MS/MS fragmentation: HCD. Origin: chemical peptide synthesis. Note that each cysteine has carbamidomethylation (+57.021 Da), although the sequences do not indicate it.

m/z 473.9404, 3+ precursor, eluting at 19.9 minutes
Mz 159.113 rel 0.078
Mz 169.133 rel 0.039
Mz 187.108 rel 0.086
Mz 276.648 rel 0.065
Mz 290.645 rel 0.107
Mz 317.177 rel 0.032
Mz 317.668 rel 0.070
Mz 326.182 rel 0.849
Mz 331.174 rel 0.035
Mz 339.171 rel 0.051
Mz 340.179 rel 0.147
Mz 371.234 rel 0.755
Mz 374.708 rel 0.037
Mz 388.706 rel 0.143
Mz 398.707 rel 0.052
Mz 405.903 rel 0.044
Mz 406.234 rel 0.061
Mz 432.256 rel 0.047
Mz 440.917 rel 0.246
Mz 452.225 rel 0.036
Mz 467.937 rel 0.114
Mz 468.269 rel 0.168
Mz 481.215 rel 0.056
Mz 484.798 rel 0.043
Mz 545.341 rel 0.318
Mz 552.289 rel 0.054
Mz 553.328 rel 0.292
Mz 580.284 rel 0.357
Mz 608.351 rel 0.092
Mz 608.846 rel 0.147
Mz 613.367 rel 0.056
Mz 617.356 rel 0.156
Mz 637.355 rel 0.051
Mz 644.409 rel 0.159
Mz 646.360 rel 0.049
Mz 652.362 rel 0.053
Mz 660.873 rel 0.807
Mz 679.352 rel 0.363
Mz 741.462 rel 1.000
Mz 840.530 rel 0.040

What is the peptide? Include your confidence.
VSQHQVPVLREK
Probability: 99%
Runners-up: none

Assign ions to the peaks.
- a2, 159.113
- b2, 187.108
- b5++, 290.645
- b6-H2O++, 331.174
- b6++, 340.179
- y6++, 371.234
- b7++, 388.706
- y3, 432.256
- y11+++, 440.917
- b4, 452.225
- prec-H2O+++, 467.937
- prec-NH3+++, 468.269
- SQHQ internal, 481.215
- y8++, 484.798
- y4, 545.341
- a5, 552.289
- y9++, 553.328
- b5, 580.284
- y10-H2O++, 608.351
- y10-NH3++, 608.846
- y10++, 617.356
- b11++, 637.355
- y5, 644.409
- y11-NH3++, 652.362
- y11++, 660.873
- b6, 679.352
- y6, 741.462
- y7, 840.530